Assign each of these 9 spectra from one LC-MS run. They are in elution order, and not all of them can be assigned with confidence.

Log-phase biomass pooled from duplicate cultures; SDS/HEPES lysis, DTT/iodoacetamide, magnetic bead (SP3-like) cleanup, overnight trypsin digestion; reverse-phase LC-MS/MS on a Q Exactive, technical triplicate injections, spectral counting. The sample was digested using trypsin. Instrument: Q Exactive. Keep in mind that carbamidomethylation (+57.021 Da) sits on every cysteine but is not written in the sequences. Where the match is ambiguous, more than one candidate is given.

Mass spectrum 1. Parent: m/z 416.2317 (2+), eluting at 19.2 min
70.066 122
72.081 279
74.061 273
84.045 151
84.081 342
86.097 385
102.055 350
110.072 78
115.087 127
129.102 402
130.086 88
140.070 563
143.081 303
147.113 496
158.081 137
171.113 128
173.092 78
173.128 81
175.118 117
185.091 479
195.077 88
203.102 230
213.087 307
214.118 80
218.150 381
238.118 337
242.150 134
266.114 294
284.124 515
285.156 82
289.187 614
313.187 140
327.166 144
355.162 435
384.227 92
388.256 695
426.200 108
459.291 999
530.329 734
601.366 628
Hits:
* ETAAAVAAK	near certain
Chemical formula: C35H62N10O13 | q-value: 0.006 | Protein: 60S ribosomal protein L7a (THAPS_269961, B5YM44)
Ions assigned:
147.113	y1
218.150	y2
289.187	y3
388.256	y4
459.291	y5
530.329	y6
601.366	y7
129.102	y1-H2O
130.086	y1-NH3
213.087	b2-H2O
284.124	b3-H2O
355.162	b4-H2O
426.200	b5-H2O
102.055	a1
203.102	a2
115.087	internal AA-CO
143.081	internal AA
171.113	internal AV
173.092	internal TA
214.118	internal AAA
242.150	internal AAV
313.187	internal AAAV
72.081	imm. V
74.061	imm. T
84.045	imm. E-H2O
84.081	imm. K-NH3

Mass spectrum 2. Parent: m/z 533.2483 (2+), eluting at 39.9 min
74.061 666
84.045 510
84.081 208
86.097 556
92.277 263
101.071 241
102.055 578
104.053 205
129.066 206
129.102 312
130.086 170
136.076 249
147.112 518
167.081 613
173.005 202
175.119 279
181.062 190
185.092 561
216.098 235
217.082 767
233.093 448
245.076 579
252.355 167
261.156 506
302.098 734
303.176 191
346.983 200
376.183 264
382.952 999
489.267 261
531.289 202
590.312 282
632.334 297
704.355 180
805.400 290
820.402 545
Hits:
* EMTNTIDGGK	near certain
Chemical formula: C42H72N12O18S | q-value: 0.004
Ions assigned:
147.112	y1
261.156	y3
376.183	y4
489.267	y5
590.312	y6
704.355	y7
805.400	y8
129.102	y1-H2O
130.086	y1-NH3
102.055	a1
233.093	a2
74.061	imm. T
84.045	imm. E-H2O
84.081	imm. K-NH3
86.097	imm. L/I
104.053	imm. M

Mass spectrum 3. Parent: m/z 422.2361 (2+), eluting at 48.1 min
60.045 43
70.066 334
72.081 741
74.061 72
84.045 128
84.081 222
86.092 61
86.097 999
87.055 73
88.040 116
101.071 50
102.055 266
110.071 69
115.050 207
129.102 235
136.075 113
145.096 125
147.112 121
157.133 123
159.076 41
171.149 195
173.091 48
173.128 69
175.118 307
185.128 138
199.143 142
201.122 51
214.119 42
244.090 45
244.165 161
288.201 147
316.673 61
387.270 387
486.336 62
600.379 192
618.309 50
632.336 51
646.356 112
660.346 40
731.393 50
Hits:
* GGENVVIR	very likely
Chemical formula: C35H62N12O12 | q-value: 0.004 | Protein: Peptidase A1 domain-containing protein (THAPSDRAFT_41632, B8C7E4)
Ions assigned:
175.118	y1
288.201	y2
387.270	y3
486.336	y4
600.379	y5
115.050	b2
244.090	b3
87.055	a2
171.149	internal VV-CO
199.143	internal VV
214.119	internal NV
72.081	imm. V
84.045	imm. E-H2O
86.097	imm. L/I
102.055	imm. E

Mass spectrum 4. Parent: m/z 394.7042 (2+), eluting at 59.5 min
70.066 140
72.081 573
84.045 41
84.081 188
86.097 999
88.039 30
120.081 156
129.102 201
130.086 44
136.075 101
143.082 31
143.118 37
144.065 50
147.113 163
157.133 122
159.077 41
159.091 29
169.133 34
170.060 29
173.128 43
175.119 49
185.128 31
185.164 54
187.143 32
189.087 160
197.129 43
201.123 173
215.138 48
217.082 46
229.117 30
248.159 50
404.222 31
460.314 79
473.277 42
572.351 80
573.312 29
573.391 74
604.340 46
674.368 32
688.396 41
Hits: none found

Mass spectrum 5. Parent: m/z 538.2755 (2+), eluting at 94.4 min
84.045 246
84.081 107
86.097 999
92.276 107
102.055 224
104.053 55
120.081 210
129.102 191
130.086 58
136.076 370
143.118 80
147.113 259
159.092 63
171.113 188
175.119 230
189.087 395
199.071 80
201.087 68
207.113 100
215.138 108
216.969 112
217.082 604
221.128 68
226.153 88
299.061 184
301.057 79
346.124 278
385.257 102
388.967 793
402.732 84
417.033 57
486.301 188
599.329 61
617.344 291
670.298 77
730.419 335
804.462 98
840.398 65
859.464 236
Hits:
* SEELMTPLR	very likely
Chemical formula: C45H78N12O16S | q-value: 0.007
Ions assigned:
175.119	y1
385.257	y3
486.301	y4
617.344	y5
730.419	y6
859.464	y7
217.082	b2
346.124	b3
599.329	y5-H2O
199.071	b2-H2O
189.087	a2
84.045	imm. E-H2O
86.097	imm. L/I
102.055	imm. E
104.053	imm. M

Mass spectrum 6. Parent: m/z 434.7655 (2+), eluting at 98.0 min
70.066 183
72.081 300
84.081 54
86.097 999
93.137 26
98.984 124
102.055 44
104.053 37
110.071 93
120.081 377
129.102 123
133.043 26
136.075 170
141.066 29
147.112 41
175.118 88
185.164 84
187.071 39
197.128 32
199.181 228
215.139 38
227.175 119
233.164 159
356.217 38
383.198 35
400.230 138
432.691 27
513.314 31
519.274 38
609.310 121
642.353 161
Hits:
* LLEIPGAR	likely
Ions assigned:
175.118	y1
400.230	y4
513.314	y5
642.353	y6
227.175	b2
356.217	b3
383.198	y4-NH3
199.181	a2
70.066	imm. P
86.097	imm. L/I
102.055	imm. E

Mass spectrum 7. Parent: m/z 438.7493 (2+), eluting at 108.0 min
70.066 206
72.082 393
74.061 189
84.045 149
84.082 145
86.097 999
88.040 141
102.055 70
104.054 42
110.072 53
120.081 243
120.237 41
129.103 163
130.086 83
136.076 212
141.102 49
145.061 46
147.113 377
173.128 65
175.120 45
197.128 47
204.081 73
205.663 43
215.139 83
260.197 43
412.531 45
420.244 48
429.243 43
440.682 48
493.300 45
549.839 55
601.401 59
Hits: no reliable match

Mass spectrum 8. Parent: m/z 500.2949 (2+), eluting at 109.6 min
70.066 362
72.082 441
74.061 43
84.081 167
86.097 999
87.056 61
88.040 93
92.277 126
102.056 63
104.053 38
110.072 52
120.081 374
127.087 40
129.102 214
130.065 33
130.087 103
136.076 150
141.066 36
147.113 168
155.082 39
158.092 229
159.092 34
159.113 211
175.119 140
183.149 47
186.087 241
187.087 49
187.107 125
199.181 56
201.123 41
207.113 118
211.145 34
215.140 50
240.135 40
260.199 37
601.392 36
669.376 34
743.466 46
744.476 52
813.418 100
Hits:
* NAAAAIDLIK	likely
Ions assigned:
147.113	y1
260.199	y2
601.392	y5
743.466	y7
186.087	b2
129.102	y1-H2O
130.087	y1-NH3
87.056	a1
158.092	a2
84.081	imm. K-NH3
86.097	imm. L/I
88.040	imm. D

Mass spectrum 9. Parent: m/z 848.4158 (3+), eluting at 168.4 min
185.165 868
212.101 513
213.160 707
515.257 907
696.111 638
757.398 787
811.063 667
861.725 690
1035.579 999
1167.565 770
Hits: none found